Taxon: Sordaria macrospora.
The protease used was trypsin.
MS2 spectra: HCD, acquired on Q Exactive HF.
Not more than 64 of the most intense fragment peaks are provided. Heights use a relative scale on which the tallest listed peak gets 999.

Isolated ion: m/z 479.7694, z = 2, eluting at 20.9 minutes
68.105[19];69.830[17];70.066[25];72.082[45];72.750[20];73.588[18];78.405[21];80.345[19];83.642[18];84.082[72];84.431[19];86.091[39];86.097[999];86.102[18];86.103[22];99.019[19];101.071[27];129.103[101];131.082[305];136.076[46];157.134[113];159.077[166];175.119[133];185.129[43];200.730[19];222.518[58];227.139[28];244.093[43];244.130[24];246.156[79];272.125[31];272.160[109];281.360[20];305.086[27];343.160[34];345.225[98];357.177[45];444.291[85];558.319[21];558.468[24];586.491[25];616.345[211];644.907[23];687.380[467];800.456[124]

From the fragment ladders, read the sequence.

At charge 2+, a precursor m/z of 479.7694 gives a neutral mass of 957.524 Da.

From the C-terminus, the y series, with water plus one proton (19.018) as its origin:
y1 175.119: +156.101 = R
y2 246.156: +71.037 = A
y3 345.225: +99.069 = V
y4 444.291: +99.066 = V
y5 616.345: +172.054 = D(+57.02)
y6 687.380: +71.035 = A
y7 800.456: +113.076 = L/I
Delta mass, final y ion to intact peptide (MH+): 158.08 = a gap that could be A + S, or G + T

b ladder as read from the N-terminus, with a proton (1.007) as the base:
b2 159.077: +158.070 = a gap that could be A + S, or G + T
b3 272.160: +113.083 = L/I

That gives [158.070]LAD[Carbamidomethyl]VVAR; these steps do not settle the rest. Read L as L or I.

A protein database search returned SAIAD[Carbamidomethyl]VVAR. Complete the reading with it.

158.070 Da is SA, whose residues add up to 158.069.
Its calculated mass is 957.524 Da, and the precursor gives 957.524.

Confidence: highly likely
Explained peaks: {"72.082": "V immonium", "86.097": "L/I immonium", "131.082": "a2", "157.134": "int. AI-CO", "159.077": "b2", "175.119": "y1", "185.129": "int. AI", "244.093": "int. AD[Carbamidomethyl]", "244.130": "int. D[Carbamidomethyl]V-CO", "246.156": "y2", "272.125": "int. D[Carbamidomethyl]V", "272.160": "b3", "343.160": "int. AD[Carbamidomethyl]V", "345.225": "y3", "357.177": "int. IAD[Carbamidomethyl]", "444.291": "y4", "616.345": "y5", "687.380": "y6", "800.456": "y7"}